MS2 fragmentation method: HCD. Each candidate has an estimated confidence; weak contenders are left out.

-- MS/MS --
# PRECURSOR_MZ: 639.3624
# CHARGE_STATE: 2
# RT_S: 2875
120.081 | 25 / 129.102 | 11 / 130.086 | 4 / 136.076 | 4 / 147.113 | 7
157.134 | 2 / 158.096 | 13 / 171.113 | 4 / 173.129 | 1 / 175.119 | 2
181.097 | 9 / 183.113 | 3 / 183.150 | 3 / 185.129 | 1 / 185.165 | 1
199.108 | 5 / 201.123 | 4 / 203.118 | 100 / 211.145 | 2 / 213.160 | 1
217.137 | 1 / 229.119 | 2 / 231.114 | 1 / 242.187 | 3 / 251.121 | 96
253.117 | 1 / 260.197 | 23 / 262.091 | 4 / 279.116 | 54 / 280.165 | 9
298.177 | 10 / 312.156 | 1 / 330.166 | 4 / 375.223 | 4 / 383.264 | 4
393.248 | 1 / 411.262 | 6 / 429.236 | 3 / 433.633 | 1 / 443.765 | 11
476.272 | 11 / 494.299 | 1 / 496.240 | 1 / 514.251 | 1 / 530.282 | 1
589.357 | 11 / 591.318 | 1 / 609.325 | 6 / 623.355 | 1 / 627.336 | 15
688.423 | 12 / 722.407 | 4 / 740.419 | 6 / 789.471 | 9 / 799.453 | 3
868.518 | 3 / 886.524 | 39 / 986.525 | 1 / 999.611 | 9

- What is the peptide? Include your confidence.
  FMLPTVITDIK
Probability correct: 99%

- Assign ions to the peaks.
  immonium F at 120.081 | y1-H2O+ at 129.102 | y1-NH3+ at 130.086 | y1+ at 147.113 | internal PT-CO at 171.113 | internal TV-CO at 173.129 | internal PT-H2O at 181.097 | internal TV-H2O at 183.113 | internal LP-CO at 183.150 | internal VI-CO at 185.165 | internal PT at 199.108 | internal TV at 201.123 | internal LP at 211.145 | internal VI at 213.160 | internal DI at 229.119 | y2-H2O+ at 242.187 | a2+ at 251.121 | y2+ at 260.197 | b2+ at 279.116 | internal PTV-H2O at 280.165 | internal PTV at 298.177 | internal ITD-H2O at 312.156 | internal ITD at 330.166 | y3+ at 375.223 | internal LPTV at 411.262 | internal VITD at 429.236 | y8++ at 443.765 | y4+ at 476.272 | y5+ at 589.357 | internal PTVITD at 627.336 | y6+ at 688.423 | y7+ at 789.471 | y8-H2O+ at 868.518 | y8+ at 886.524 | y9+ at 999.611

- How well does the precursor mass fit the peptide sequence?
  The theoretical m/z is 639.3623, which gives an error of +0.1 ppm.